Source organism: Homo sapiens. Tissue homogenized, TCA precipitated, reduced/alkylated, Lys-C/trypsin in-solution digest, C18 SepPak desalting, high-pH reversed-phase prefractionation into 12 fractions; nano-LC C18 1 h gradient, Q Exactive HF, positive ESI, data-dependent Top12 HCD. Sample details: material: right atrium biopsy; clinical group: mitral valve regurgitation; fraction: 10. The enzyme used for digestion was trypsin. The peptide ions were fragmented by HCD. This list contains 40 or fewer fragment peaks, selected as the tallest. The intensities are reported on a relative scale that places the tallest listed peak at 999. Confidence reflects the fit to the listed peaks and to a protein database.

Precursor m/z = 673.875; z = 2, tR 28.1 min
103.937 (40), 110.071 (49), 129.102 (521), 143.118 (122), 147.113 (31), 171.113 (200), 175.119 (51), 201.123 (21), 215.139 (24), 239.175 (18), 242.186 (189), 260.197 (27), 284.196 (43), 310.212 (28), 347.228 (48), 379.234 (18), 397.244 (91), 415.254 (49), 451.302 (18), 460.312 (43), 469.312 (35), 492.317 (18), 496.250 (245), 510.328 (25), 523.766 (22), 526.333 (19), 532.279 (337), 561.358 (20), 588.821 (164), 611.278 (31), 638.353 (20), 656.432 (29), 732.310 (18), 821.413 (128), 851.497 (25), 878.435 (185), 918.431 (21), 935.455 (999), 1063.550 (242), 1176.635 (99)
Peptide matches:
* AVLKGGPLDGTYR [99%]
Formula: C60H99N17O18 | Intensity explained: 74% | From protein: Carbonic anhydrase 2 (CA2, P00918) | Organism: Homo sapiens | Observed mass: 1345.735 Da
Interpreted peaks:
- y1+, 175.119
- y4+, 496.250
- y5+, 611.278
- y7+, 821.413
- y8+, 878.435
- y9+, 935.455
- y10+, 1063.550
- y10++, 532.279
- y11+, 1176.635
- y11++, 588.821
- y12++, 638.353
- b2+, 171.113
- b3+, 284.196
- b5+, 469.312
- b6+, 526.333
- b9+, 851.497
- y9-NH3+, 918.431
- y10-NH3++, 523.766
- b5-H2O+, 451.302
- a2+, 143.118
- int(LK), 242.186